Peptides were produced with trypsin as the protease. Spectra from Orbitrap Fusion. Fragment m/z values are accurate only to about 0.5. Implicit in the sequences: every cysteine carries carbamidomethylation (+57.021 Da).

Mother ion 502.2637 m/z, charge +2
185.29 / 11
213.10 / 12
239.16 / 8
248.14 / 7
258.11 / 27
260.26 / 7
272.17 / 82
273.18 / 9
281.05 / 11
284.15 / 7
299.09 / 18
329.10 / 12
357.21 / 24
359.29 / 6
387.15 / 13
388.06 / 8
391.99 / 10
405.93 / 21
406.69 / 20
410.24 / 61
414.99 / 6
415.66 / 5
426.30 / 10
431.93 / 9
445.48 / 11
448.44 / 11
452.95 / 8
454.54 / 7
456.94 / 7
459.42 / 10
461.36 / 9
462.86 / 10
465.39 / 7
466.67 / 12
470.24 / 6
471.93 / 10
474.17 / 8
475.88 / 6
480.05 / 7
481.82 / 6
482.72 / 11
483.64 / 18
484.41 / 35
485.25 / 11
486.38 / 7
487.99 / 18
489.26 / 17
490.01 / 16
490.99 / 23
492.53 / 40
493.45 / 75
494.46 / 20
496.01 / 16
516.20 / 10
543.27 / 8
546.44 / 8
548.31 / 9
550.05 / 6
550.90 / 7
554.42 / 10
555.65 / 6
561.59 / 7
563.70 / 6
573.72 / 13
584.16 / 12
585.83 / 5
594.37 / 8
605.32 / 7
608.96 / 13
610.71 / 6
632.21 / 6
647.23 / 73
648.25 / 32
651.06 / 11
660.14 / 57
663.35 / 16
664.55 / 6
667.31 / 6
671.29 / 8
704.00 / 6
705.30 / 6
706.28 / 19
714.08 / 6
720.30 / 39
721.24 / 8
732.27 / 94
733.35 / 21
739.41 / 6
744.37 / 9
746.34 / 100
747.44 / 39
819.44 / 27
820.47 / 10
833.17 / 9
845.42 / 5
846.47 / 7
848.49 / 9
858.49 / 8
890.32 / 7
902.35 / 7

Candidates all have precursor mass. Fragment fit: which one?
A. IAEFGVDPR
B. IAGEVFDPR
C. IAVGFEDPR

C
The counts of b and y ions that match are 11 for A, 9 for B and 13 for C.

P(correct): 99%
Fragment assignments: 185.29 b2, 272.17 y2, 284.15 b3, 387.15 y3, 410.24 y7^2, 470.24 b5-18, 493.45 p-18^2, 516.20 y4, 663.35 y5, 720.30 y6, 721.24 y6 13C, 732.27 b7, 733.35 b7 13C, 819.44 y7, 820.47 y7 13C, 890.32 y8